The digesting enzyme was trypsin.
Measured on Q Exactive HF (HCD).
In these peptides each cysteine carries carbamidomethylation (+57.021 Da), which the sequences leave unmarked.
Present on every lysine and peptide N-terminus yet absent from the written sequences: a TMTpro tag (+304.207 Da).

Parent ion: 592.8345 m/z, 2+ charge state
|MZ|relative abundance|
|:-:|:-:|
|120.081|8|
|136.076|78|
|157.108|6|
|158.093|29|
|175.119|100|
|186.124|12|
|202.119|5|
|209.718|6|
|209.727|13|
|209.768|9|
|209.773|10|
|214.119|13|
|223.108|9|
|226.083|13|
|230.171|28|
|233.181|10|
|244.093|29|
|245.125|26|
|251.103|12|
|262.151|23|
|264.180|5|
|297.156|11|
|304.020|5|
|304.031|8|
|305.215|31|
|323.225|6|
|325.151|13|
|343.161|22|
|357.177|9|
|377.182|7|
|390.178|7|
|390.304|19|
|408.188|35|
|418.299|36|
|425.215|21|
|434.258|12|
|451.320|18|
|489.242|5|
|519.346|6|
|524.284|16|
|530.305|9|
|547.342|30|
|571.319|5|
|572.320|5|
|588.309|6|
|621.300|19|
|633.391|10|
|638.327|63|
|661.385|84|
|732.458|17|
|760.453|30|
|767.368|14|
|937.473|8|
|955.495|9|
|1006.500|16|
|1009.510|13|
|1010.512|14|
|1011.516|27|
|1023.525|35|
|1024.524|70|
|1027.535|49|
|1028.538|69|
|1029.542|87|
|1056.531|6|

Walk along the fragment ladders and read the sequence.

From precursor m/z 592.8345 and charge 2+, the neutral mass comes to 1183.654 Da.

y ladder from the C-terminus, baseline water + proton = 19.018:
y1 175.119: +156.101 = R
y2 262.151: +87.032 = S
y3 425.215: +163.064 = Y
y4 524.284: +99.069 = V
y5 638.327: +114.043 = N
y6 767.368: +129.041 = E
Remainder from the last y ion to MH+: 417.29 = L/I with the terminal +304.21

The b ladder begins at 1.007 (a proton) and is read from the N-terminus:
b1 418.299: +417.292 = L/I with the terminal +304.21
b2 547.342: +129.043 = E
b3 661.385: +114.043 = N
b4 760.453: +99.068 = V
Gap from the last b ion to MH+ - H2O: 406.20 = a gap, left open

The spectrum matches IENVYSR, whose calculated mass is 1183.652 Da. The mass differences alone cannot distinguish L from I.

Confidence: 99%
Peak annotations: immonium Y (136.076); y1-H2O (157.108); y1-NH3 (158.093); y1 (175.119); internal NV-CO (186.124); internal NV (214.119); internal YS-CO (223.108); internal EN-H2O (226.083); internal EN (244.093); y2-NH3 (245.125); internal YS (251.103); y2 (262.151); cleaved tag (305.215); internal ENV-H2O (325.151); internal ENV (343.161); internal NVY (377.182); a1 (390.304); y3-NH3 (408.188); b1 (418.299); y3 (425.215); a2 (519.346); y4 (524.284); b2 (547.342); y5-NH3 (621.300); a3 (633.391); y5 (638.327); b3 (661.385); a4 (732.458); b4 (760.453); y6 (767.368)